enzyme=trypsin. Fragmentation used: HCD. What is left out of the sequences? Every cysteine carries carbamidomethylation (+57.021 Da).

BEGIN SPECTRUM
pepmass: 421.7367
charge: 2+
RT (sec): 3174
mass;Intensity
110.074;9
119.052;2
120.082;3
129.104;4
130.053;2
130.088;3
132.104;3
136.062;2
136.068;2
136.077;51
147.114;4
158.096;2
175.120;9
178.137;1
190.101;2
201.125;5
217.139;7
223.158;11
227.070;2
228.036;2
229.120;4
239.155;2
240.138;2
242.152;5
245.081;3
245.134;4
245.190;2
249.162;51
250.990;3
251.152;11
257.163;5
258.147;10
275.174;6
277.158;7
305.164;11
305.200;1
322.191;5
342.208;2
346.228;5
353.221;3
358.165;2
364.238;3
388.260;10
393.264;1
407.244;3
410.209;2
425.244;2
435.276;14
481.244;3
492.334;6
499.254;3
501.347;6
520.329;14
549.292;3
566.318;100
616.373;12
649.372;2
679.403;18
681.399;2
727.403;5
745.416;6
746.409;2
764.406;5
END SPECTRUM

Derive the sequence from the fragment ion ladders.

Precursor: m/z 421.7367; charge: 2+; neutral mass: 841.459 Da.

We read the y series from the C-terminus, starting from water plus a proton (19.018):
y1 175.120: +156.102 = R
y2 322.191: +147.071 = F
y3 435.276: +113.085 = L/I
y4 566.318: +131.042 = M
y5 679.403: +113.085 = L/I
The last y ion falls 163.06 short of MH+, which corresponds to Y

The assignment is YIMIFR, and calculation gives its mass as 841.452 Da. The ladders do not distinguish L from I.

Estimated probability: 99%
Peak annotations: y1 +R (175.120), y2 +F (322.191), y3 +I (435.276), y4 +M (566.318), y5 +I (679.403), b2 +YI (277.158), y1-NH3 (158.096), y2-NH3 (305.164), y4-NH3 (549.292), a2 (249.162), int. IM-CO (217.139), int. IM (245.134), F immonium (120.082), Y immonium (136.077)